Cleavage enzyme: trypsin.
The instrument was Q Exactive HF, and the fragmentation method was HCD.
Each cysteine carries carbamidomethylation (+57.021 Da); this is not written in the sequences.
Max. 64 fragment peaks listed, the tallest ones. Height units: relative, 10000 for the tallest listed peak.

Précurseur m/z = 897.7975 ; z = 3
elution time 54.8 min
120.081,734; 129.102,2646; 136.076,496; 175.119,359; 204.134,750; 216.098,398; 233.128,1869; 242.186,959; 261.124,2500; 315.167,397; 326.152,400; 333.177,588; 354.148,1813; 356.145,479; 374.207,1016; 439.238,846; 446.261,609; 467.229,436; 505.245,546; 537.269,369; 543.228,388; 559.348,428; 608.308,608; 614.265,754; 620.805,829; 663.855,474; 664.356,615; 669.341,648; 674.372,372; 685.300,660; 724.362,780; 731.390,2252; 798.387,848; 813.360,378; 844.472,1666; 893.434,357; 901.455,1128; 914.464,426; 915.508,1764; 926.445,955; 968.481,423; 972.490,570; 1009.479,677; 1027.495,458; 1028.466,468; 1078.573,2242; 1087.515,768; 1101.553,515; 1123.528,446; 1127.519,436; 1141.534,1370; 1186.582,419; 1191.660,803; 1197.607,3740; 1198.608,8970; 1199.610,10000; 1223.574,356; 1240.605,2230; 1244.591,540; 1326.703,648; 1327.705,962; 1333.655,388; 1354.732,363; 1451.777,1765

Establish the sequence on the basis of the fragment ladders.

Converting the precursor at m/z 897.7975 (3+) to neutral mass gives 2690.371 Da.

y ions read from the C-terminal end; the starting point is water plus a proton (19.018):
y2 204.134: +185.116 = possibly G + K (order not shown)
y3 333.177: +129.043 = E
y4 446.261: +113.084 = L/I
y5 559.348: +113.087 = L/I
y6 674.372: +115.024 = D
y7 731.390: +57.018 = G
y8 844.472: +113.082 = L/I
y9 915.508: +71.036 = A
y10 1078.573: +163.065 = Y
y11 1191.660: +113.087 = L/I
y12 1354.732: +163.072 = Y
y13 1451.777: +97.045 = P
What remains between the final y ion and the whole peptide (MH+)? 1239.60 = an open gap

From the N-terminus, the b series, with one proton (1.007) as its origin:
b ion 669.341: +668.334 = an open gap
b ion 798.387: +129.046 = E
b ion 926.445: +128.058 = Q
b ion 1027.495: +101.050 = T
b ion 1141.534: +114.039 = N
b ion 1240.605: +99.071 = V

Together the steps give {668.334}EQTNVPYLYALGDLLE{185.116}, with each open stretch written as its mass. Leu and Ile weigh the same, so both are written L.

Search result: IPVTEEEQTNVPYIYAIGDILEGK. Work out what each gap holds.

668.334 Da is IPVTEE, whose residues add up to 668.338.
185.116 Da is GK, whose residues add up to 185.116.
Whole peptide: calculated 2690.369 Da, measured 2690.371.

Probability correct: 99%
Peak assignments: y1-18 129.102 | imm(Y) 136.076 | y2 204.134 | y3-18 315.167 | y3 333.177 | internal-PYI 374.207 | y4 446.261 | internal-PYIY 537.269 | y5 559.348 | internal-PYIYA 608.308 | b6 669.341 | y6 674.372 | internal-PVTEEE 685.300 | y7 731.390 | b7 798.387 | y8 844.472 | y9 915.508 | b8 926.445 | b9-18 1009.479 | b9 1027.495 | y10 1078.573 | b10-18 1123.528 | b10 1141.534 | y11 1191.660 | b11-17 1223.574 | b11 1240.605 | y12 1354.732 | y13 1451.777